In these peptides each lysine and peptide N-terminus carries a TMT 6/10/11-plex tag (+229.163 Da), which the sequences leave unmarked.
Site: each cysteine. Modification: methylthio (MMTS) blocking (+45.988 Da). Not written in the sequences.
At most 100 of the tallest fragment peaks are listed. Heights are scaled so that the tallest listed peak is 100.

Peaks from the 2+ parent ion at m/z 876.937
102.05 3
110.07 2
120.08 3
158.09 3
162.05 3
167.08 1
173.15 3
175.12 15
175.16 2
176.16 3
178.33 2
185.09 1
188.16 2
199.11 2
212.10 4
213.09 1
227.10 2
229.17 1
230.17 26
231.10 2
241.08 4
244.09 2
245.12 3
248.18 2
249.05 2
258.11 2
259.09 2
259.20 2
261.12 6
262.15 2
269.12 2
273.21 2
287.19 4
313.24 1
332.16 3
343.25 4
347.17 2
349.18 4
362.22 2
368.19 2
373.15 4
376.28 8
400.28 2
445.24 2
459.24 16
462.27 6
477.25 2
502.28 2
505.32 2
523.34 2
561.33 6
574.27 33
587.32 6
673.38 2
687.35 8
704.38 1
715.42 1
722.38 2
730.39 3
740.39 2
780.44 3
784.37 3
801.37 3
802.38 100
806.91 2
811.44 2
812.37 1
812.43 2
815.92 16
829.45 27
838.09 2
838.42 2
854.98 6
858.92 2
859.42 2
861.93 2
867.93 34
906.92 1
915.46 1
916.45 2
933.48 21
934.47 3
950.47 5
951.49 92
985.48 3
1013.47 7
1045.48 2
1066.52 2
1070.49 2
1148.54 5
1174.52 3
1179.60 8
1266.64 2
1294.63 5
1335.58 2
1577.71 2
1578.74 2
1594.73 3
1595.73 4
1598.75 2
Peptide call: unassigned
Observed mass: 1751.859 Da

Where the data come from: The sample was obtained from Mus musculus. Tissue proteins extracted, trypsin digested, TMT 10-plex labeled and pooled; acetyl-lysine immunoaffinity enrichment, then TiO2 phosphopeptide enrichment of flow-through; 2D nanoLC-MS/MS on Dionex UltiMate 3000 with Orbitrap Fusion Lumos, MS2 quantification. The sample: strain: C57BL/6J; material: quadriceps muscle; extract: TiO2 phosphopeptide enrichment (acetyl-lysine flow-through); sex: male; mixed groups: young, aged, aged + Corylin, pooled reference. Digestion of the proteins employed trypsin. The data come from Orbitrap Fusion Lumos.